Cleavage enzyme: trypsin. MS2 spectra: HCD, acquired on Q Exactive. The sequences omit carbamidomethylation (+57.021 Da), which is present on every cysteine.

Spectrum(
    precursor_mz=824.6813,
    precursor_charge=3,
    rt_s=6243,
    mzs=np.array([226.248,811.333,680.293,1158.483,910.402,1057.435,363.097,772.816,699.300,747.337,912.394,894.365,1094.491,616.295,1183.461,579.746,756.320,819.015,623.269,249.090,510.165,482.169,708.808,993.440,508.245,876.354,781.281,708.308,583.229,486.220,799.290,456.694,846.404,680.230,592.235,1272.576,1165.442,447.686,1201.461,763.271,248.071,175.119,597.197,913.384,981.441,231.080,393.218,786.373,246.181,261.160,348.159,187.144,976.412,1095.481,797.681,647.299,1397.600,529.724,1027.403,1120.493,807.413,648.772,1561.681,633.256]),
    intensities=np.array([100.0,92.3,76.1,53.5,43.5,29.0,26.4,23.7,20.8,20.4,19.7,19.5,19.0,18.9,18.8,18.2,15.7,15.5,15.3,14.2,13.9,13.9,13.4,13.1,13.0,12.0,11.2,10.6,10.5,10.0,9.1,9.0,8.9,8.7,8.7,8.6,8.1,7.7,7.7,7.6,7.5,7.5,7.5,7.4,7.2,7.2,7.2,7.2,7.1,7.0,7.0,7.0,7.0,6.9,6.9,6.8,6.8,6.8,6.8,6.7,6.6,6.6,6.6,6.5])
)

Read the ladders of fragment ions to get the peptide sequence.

Precursor: m/z 824.6813; charge: 3+; neutral mass: 2471.022 Da.

y series (read from the C-terminus; start 19.018, water plus a proton):
y2 246.181: +227.163 = a gap consistent with K + V
y3 393.218: +147.037 = M(+15.99)
y4 508.245: +115.027 = D
y5 623.269: +115.024 = D
y6 680.293: +57.024 = G
y7 811.333: +131.040 = M
y8 910.402: +99.069 = V
y9 1057.435: +147.033 = M(+15.99)
y10 1158.483: +101.048 = T
Subtract the last y ion from the whole peptide (MH+): 1313.55 = an unresolved gap

Beginning at a proton (1.007), read the b ions from the N-terminus:
b2 248.071: +247.064 = a gap consistent with C(+57.02) + S
b3 363.097: +115.026 = D
b4 510.165: +147.068 = F
b5 597.197: +87.032 = S
b7 799.290: +202.093 = a gap consistent with A + M, or T + T
b9 1027.403: +228.113 = a gap consistent with D + L/I, or E + V, or M + P
b11 1201.461: +174.058 = possibly S + S

Across the two ladders, b 1201.461 to the complement of y 1158.483: 113.09 = L/I

The steps fix <247.064>DFS<202.093><228.113><174.058>LTM(+15.99)VMGDDM(+15.99)<227.163>, where a mass stands for residues that they leave open. L stands for leucine or isoleucine, which have the same mass.

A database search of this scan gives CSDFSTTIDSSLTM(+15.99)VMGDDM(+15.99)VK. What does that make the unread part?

247.064: C(+57.02)S, 247.063 by calculation
202.093: TT, 202.095 by calculation
228.113: ID, 228.111 by calculation
174.058: SS, 174.064 by calculation
227.163: VK, 227.163 by calculation
Its calculated mass is 2471.021 Da, and the precursor gives 2471.022.

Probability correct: 99%
Identified fragments: 811.33 (y7); 680.29 (y6); 1158.48 (y10); 910.40 (y8); 1057.44 (y9); 363.10 (b3); 747.34 (y7-CH4SO); 894.37 (b8-H2O); 1094.49 (y10-CH4SO); 616.30 (y6-CH4SO); 1183.46 (b11-H2O); 579.75 (y10^2); 623.27 (y5); 249.09 (int(TM(+15.99))); 510.17 (b4); 482.17 (a4); 993.44 (y9-CH4SO); 508.25 (y4); 781.28 (b7-H2O); 799.29 (b7); 846.40 (y8-CH4SO); 680.23 (b6-H2O); 1201.46 (b11); 248.07 (b2); 597.20 (b5); 231.08 (int(TM(+15.99)-H2O)); 393.22 (y3); 246.18 (y2); 348.16 (int(TM(+15.99)V)); 1397.60 (b13-H2O); 1027.40 (b9)